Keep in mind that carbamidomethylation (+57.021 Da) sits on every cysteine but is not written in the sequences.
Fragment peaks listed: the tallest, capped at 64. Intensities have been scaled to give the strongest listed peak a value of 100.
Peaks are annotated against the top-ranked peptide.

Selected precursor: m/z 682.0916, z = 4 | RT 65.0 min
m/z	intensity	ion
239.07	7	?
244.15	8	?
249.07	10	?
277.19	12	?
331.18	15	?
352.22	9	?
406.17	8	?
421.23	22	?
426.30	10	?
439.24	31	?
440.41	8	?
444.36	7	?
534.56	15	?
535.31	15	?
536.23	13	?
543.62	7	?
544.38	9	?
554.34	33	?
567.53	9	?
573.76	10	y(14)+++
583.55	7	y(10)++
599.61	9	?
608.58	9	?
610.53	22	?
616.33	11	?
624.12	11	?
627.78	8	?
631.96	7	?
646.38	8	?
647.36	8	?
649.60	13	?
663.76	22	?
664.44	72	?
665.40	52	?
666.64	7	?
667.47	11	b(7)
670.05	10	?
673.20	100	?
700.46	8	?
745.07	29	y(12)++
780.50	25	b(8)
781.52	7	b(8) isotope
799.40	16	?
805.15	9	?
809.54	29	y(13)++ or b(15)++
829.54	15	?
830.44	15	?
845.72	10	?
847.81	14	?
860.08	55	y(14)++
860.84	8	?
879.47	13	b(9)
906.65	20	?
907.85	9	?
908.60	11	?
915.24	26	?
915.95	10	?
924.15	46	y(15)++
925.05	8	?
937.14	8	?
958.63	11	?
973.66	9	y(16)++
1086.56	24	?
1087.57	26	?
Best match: ALKPGEALVQTEYCGVCHTDLHVK (0.99)
Chemical formula: C118H189N33O37S2
Theoretical neutral mass: 2724.3364 Da
Error: +0.3 ppm
Backbone bonds with an ion: 6 of 23
Protein's organism: Staphylococcus aureus
Precursor neutral mass: 2724.337 Da
Order not fixed by the main ion series: A1-A7, T11-E12, Y13-C14, G15-K24

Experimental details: The sample was obtained from Staphylococcus aureus subsp. aureus str. Newman. Protease for the digest: trypsin. The fragments were produced by CID. Fragments were measured at unit resolution, so match them within 0.5 m/z.